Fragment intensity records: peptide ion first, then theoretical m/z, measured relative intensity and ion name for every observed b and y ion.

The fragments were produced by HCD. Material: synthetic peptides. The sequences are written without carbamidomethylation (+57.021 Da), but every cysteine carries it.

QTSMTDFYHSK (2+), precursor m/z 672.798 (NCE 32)
  [147.113,242] (y1)
  [230.114,347] (b2)
  [234.145,546] (y2)
  [317.146,107] (b3)
  [371.204,667] (y3)
  [449.209,125] (y7++)
  [534.267,178] (y4)
  [558.245,163] (y9++)
  [681.336,574] (y5)
  [796.362,646] (y6)
  [897.410,1000] (y7)
  [1028.451,233] (y8)
  [1115.483,772] (y9)
  [1216.530,219] (y10)

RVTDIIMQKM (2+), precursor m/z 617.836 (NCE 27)
  [150.058,119] (y1)
  [278.153,435] (y2)
  [406.212,83] (y3)
  [415.234,54] (b7++)
  [472.251,217] (b4)
  [537.252,130] (y4)
  [543.310,37] (b9++)
  [585.336,238] (b5)
  [650.336,37] (y5)
  [698.420,740] (b6)
  [763.420,98] (y6)
  [829.460,619] (b7)
  [957.519,1000] (b8)
  [1085.614,40] (b9)

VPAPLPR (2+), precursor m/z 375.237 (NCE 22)
  [175.119,167] (y1)
  [197.128,120] (b2)
  [241.658,141] (y4++)
  [268.166,65] (b3)
  [272.172,13] (y2)
  [277.176,40] (y5++)
  [325.703,1000] (y6++)
  [385.256,19] (y3)
  [482.309,579] (y4)
  [553.346,316] (y5)
  [575.355,92] (b6)
  [650.398,147] (y6)

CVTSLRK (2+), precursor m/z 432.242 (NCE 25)
  [147.113,41] (y1)
  [260.106,208] (b2)
  [302.692,21] (y5++)
  [303.214,22] (y2)
  [352.227,18] (y6++)
  [359.189,24] (b6++)
  [361.154,43] (b3)
  [416.298,29] (y3)
  [503.330,123] (y4)
  [604.378,1000] (y5)
  [703.446,57] (y6)
  [717.371,26] (b6)

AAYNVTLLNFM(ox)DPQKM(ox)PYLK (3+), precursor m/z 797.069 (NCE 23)
  [143.081,29] (b2)
  [147.113,14] (y1)
  [306.145,87] (b3)
  [420.188,135] (b4)
  [519.256,187] (b5)
  [620.304,84] (b6)
  [715.346,76] (y11++)
  [733.388,34] (b7)
  [772.368,106] (y12++)
  [828.910,305] (y13++)
  [885.452,239] (y14++)
  [935.976,1000] (y15++)
  [985.510,269] (y16++)
  [1042.531,248] (y17++)
  [1065.505,244] (b18++)
  [1124.063,76] (y18++)

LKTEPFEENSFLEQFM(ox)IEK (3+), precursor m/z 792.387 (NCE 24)
  [147.113,177] (y1)
  [242.186,124] (b2)
  [276.155,175] (y2)
  [342.175,9] (y5++)
  [343.234,18] (b3)
  [389.239,186] (y3)
  [406.205,61] (y6++)
  [423.224,15] (b7++)
  [470.726,70] (y7++)
  [472.277,238] (b4)
  [487.745,24] (b8++)
  [527.268,202] (y8++)
  [536.275,198] (y4)
  [544.767,59] (b9++)
  [569.329,17] (b5)
  [588.283,254] (b10++)
  [600.802,108] (y9++)
  [644.318,65] (y10++)
  [661.817,252] (b11++)
  [683.343,458] (y5)
  [701.340,39] (y11++)
  [716.398,53] (b6)
  [718.359,225] (b12++)
  [765.861,25] (y12++)
  [782.880,127] (b13++)
  [811.402,542] (y6)
  [830.382,12] (y13++)
  [845.440,109] (b7)
  [846.909,87] (b14++)
  [903.916,10] (y14++)
  [920.444,70] (b15++)
  [940.444,1000] (y7)
  [952.443,170] (y15++)
  [974.483,95] (b8)
  [993.961,42] (b16++)
  [1016.964,6] (y16++)
  [1050.503,24] (b17++)
  [1053.529,671] (y8)
  [1067.488,12] (y17++)
  [1088.526,94] (b9)
  [1115.025,39] (b18++)
  [1131.535,4] (y18++)
  [1175.558,186] (b10)
  [1200.597,150] (y9)
  [1287.629,75] (y10)
  [1322.626,203] (b11)
  [1401.672,26] (y11)
  [1435.710,67] (b12)
  [1530.714,7] (y12)
  [1564.753,27] (b13)

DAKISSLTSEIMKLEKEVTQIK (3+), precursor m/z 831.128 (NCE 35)
  [147.113,448] (y1)
  [187.071,123] (b2)
  [260.197,242] (y2)
  [315.166,301] (b3)
  [388.255,103] (y3)
  [428.250,641] (b4)
  [489.303,235] (y4)
  [515.282,109] (b5)
  [588.372,110] (y5)
  [602.314,60] (b6)
  [608.369,79] (y10++)
  [673.889,82] (y11++)
  [717.414,141] (y6)
  [816.446,69] (b8)
  [838.469,127] (y14++)
  [845.509,163] (y7)
  [888.992,170] (y15++)
  [945.534,150] (y16++)
  [974.552,209] (y8)
  [989.050,262] (y17++)
  [1032.567,1000] (y18++)
  [1087.636,266] (y9)
  [1089.109,560] (y19++)
  [1153.156,59] (y20++)
  [1215.731,123] (y10)
  [1346.771,93] (y11)

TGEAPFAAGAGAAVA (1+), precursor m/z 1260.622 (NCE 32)
  [159.076,174] (b2)
  [288.119,372] (b3)
  [359.156,952] (b4)
  [456.209,447] (b5)
  [587.315,178] (y8)
  [603.277,574] (b6)
  [674.314,1000] (b7)
  [745.352,643] (b8)
  [802.373,454] (b9)
  [873.410,389] (b10)
  [902.473,244] (y11)
  [930.432,324] (b11)
  [1001.469,431] (b12)
  [1072.506,158] (b13)

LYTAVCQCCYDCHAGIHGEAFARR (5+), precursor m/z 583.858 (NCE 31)
  [175.119,406] (y1)
  [275.166,46] (y4++)
  [277.155,557] (b2)
  [310.685,192] (y5++)
  [315.167,71] (y8+++)
  [378.202,226] (b3)
  [403.717,194] (y7++)
  [441.234,276] (y12+++)
  [449.239,255] (b4)
  [472.246,353] (y8++)
  [494.577,577] (y13+++)
  [532.920,455] (y14+++)
  [548.308,162] (b5)
  [549.326,99] (y4)
  [557.299,728] (y10++)
  [587.274,707] (y15+++)
  [640.618,1000] (y16+++)
  [661.347,462] (y12++)
  [693.961,951] (y17+++)
  [708.339,75] (b6)
  [736.648,131] (y18+++)
  [741.363,640] (y13++)
  [789.991,419] (y19+++)
  [798.876,547] (y14++)
  [823.014,72] (y20+++)
  [880.408,424] (y15++)
  [960.423,232] (y16++)
  [1040.438,263] (y17++)